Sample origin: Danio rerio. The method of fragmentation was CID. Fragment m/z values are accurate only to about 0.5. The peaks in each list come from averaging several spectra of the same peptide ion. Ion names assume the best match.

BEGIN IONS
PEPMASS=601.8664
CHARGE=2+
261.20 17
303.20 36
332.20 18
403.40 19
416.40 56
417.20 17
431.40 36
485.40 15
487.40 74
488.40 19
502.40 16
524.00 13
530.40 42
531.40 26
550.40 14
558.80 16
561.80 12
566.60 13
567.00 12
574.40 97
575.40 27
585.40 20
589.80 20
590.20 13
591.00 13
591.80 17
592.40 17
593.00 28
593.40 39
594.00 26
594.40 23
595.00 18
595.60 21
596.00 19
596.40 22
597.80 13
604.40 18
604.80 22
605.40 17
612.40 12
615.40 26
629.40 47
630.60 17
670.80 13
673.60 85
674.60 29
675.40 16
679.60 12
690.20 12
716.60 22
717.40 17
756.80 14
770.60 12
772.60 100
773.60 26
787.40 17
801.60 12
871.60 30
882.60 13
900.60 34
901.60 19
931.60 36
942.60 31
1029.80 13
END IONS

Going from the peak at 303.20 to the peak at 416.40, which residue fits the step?
The gap amounts to 113.20; the matching residue is leucine or isoleucine (L/I) at residue mass 113.08.

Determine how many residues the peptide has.
The peptide has 11 residues.

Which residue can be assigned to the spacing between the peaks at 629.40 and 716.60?
Gap 87.20: serine (S), residue mass 87.03.

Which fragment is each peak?
y2 = 303.20; y3 = 416.40; y4 = 487.40; y5 = 574.40; y6 = 673.60; y7 = 772.60; y8 = 871.60; y9 = 942.60; b2 = 261.20; b3 = 332.20; b4 = 431.40; b5 = 530.40; b6 = 629.40; b7 = 716.60; b9 = 900.60; b9-H2O = 882.60; a4 = 403.40; p-H2O²⁺ = 593.00; y3+i = 417.20; y4+i = 488.40; y5+i = 575.40; b6+i = 630.60; y6+i = 674.60; y7+i = 773.60; b9+i = 901.60

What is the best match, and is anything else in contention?
FLAVVVSALQR (0.99)